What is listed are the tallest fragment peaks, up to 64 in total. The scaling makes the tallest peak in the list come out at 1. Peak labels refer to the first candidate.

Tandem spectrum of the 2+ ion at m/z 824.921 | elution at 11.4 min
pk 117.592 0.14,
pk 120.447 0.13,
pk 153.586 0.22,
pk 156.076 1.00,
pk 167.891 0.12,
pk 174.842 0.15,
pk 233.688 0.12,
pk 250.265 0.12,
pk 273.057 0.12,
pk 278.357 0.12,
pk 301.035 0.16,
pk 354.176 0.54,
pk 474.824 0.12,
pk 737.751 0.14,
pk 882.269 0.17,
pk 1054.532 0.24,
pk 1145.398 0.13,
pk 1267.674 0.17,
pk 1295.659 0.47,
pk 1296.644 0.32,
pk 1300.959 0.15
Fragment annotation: y(1) at 156.076; y(3) at 354.176; b(9) at 1054.532; b(11) at 1295.659; a(11) at 1267.674
First choice: KETARPQQDLQPTH
Confidence in the match: 60%
Other candidates: none of these, probability 40%
Precursor neutral mass: 1647.827 Da

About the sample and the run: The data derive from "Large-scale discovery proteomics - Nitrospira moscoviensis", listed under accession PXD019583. The analysed material came from Nitrospira moscoviensis. Conditions of this sample: run type: fraction series; strain: M-1; genome: NZ_CP011801.1; material: cells; medium: NOB mineral salts medium with nitrite; setting: membrane bioreactor, steady state; extract: soluble protein fraction, high pH reversed-phase fractionated; fraction: high pH fraction 2. Enzyme used for proteolysis: trypsin. Instrument | Q Exactive.